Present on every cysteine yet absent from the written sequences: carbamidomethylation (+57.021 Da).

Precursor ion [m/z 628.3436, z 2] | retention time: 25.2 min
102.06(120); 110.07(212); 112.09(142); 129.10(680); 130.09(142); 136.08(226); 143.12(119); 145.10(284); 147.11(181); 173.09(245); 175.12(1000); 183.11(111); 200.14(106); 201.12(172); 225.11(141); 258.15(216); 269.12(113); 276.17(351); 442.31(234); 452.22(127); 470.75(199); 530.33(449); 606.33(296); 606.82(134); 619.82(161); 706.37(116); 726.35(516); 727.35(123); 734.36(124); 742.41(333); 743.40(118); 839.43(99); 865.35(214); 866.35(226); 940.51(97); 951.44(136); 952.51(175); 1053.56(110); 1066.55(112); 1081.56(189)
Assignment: TAANRPDLIER
Match confidence: 99%
Share of listed intensity explained: 44% | Bond coverage: 6 of 10 | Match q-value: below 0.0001 | Neutral mass: 1254.673 Da | Order not shown by the fragments: T1-A2, A3-R5, P6-D7
Fragment ions:
175.12  y1
726.35  b7
530.33  y4
742.41  y6
145.10  a2
173.09  b2
1081.56  b10
952.51  b9
619.82  parent-17^2+
112.09  immonium R-17
102.06  immonium E
1066.55  y9-17
1053.56  a10
839.43  b8

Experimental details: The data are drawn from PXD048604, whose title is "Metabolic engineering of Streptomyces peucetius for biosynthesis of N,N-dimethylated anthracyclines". This one is from Streptomyces peucetius subsp. caesius. Enzyme used for proteolysis: trypsin. Acquisition details: instrument Q Exactive HF, fragmentation HCD.